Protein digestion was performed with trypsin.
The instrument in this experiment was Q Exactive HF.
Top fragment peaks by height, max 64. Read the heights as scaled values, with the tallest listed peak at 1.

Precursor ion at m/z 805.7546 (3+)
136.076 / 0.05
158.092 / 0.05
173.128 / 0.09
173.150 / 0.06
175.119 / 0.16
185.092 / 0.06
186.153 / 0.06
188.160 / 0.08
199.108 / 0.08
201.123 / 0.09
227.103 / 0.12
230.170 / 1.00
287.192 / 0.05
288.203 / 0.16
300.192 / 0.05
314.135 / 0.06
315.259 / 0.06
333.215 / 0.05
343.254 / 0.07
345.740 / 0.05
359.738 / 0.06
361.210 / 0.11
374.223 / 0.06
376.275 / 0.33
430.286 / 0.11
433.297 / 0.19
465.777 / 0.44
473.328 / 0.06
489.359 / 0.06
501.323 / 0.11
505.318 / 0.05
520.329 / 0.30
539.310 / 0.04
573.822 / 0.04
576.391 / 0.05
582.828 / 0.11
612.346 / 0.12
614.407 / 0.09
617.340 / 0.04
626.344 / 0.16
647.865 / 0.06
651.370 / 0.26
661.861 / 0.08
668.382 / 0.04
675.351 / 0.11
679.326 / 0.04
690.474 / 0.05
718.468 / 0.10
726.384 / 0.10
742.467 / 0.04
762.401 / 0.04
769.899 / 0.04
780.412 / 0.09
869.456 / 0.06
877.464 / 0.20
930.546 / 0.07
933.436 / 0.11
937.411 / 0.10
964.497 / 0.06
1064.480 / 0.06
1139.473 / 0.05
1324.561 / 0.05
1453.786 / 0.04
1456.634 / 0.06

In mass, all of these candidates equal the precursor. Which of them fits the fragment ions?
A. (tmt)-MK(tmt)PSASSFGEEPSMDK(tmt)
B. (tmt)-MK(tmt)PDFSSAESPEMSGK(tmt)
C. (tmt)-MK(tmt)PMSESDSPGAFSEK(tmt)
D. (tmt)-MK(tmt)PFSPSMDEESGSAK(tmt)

B, that is, (tmt)-MK(tmt)PDFSSAESPEMSGK(tmt). The number of matched b and y ions is 5 for A, 18 for B, 5 for C and 4 for D.

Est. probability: 99%
Peak assignments: 376.28 [y1] | 433.30 [y2] | 520.33 [y3] | 651.37 [y4] | 780.41 [y5] | 877.46 [y6] | 964.50 [y7] | 361.21 [b1] | 718.47 [b2] | 359.74 [b2++] | 930.55 [b4] | 465.78 [b4++] | 539.31 [b5++] | 582.83 [b6++] | 626.34 [b7++] | 661.86 [b8++] | 726.38 [b9++] | 769.90 [b10++] | 762.40 [y5-H2O] | 573.82 [b6-H2O++] | 617.34 [b7-H2O++] | 333.22 [a1] | 690.47 [a2] | 185.09 [int(SP)] | 199.11 [int(PE-CO)] | 227.10 [int(PE)] | 314.14 [int(ESP)] | 230.17 [cleaved tag]
Another precursor seems to contribute: (tmt)-GSVSDEEMMELR (2+), giving 175.12 [y1] | 288.20 [y2] | 374.22 [b2] | 675.35 [b5] | 679.33 [y5] | 933.44 [b7] | 937.41 [y7] | 1064.48 [b8] | 1139.47 [y9] | 1324.56 [b10]